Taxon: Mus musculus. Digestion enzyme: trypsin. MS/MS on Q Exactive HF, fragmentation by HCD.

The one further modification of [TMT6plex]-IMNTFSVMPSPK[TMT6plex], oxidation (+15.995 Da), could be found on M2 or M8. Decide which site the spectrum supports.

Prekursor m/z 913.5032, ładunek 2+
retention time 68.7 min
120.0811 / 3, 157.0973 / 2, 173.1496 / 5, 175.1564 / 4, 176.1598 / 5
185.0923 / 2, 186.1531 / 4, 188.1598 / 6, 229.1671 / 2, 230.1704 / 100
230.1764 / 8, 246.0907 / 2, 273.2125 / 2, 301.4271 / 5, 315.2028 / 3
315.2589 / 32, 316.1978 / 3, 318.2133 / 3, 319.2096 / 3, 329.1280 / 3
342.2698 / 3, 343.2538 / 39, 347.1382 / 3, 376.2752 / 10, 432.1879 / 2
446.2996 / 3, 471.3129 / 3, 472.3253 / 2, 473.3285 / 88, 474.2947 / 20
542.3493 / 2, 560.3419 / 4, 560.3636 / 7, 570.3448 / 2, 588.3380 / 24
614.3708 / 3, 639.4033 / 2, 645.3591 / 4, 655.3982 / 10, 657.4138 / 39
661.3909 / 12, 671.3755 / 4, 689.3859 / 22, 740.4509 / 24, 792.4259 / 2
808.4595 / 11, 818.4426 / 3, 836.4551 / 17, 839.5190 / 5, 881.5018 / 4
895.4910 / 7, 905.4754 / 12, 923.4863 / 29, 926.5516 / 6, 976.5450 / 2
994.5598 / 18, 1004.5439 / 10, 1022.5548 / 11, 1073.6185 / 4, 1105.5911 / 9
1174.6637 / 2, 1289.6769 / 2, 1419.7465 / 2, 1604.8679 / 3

The modification resides on M8; written in full, [TMT6plex]-IMNTFSVM[Oxidation]PSPK[TMT6plex]. Supporting ion data: b3 at 588.3380, b4 at 689.3859 and b6 at 923.4863. Fit: M8, not M2.

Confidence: secure
Identified fragments:
120.0811	immonium F
157.0973	int PS-CO
185.0923	int PS
230.1704	intact tag
246.0907	int MN
315.2589	a1
329.1280	int MNT-H2O
343.2538	b1
347.1382	int MNT
376.2752	y1
446.2996	a2
473.3285	y2
474.2947	b2
542.3493	y3-H2O
560.3419	a3
560.3636	y3
588.3380	b3
639.4033	y4-H2O
657.4138	y4
661.3909	a4
671.3755	b4-H2O
689.3859	b4
740.4509	y5-CH4SO
808.4595	a5
818.4426	b5-H2O
836.4551	b5
839.5190	y6-CH4SO
881.5018	prec-CH4SO^2
895.4910	a6
905.4754	b6-H2O
923.4863	b6
926.5516	y7-CH4SO
994.5598	a7
1004.5439	b7-H2O
1022.5548	b7
1073.6185	y8-CH4SO
1105.5911	b8-CH4SO
1174.6637	y9-CH4SO
1289.6769	b10-CH4SO
1419.7465	y11-CH4SO